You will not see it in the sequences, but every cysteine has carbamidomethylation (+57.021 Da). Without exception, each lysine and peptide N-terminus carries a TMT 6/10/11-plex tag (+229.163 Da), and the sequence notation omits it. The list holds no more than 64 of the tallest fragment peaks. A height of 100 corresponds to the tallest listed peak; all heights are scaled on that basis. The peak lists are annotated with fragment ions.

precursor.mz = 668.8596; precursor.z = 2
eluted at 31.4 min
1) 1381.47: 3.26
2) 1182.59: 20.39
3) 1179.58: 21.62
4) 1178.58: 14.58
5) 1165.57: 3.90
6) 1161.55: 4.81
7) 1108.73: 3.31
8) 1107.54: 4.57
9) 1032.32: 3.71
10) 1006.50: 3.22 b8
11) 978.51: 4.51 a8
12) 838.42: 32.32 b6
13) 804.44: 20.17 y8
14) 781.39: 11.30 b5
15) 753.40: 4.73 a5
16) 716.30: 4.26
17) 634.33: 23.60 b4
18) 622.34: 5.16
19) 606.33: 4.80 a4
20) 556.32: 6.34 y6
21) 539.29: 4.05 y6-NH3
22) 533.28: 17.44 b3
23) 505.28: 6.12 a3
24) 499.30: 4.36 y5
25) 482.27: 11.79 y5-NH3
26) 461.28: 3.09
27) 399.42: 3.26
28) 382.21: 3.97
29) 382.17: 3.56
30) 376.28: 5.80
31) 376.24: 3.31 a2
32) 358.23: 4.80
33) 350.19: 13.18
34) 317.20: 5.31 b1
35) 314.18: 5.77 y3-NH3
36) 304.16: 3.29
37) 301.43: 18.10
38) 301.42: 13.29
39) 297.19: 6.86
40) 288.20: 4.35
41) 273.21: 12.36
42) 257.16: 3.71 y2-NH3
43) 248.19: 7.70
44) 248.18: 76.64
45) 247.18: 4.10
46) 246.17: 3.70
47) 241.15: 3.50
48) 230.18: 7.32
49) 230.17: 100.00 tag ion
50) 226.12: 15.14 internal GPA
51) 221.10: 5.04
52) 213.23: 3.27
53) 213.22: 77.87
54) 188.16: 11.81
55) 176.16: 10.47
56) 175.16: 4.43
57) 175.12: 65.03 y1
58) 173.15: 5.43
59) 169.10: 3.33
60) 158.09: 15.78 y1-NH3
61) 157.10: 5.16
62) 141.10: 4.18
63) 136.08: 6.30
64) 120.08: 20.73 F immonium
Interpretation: SSETFGPAGVR
Probability correct: 0.99
Modified residues: only the fixed ones
Elemental formula: C55[13C]4H94N15[15N]O19
Theoretical neutral mass: 1335.6986 Da
Precursor error: +4.5 ppm
Explained intensity: 48%
Backbone bonds with an ion: 7 of 10
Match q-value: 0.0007
Species: Mus musculus
Stretches of unproven order: S2-E3, P7-A8, G9-V10

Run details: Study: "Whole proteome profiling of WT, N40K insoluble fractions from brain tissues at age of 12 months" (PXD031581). Sample: Mus musculus. Conditions of this sample: run type: fraction series; material: hippocampus; time: 12 months of age; extract: RIPA-insoluble fraction (8 M urea, 2% SDS); tmt mix: wild type and N40K transgenic; fraction: 34. The digesting enzyme was trypsin. Fragmentation: HCD; instrument: Q Exactive HF.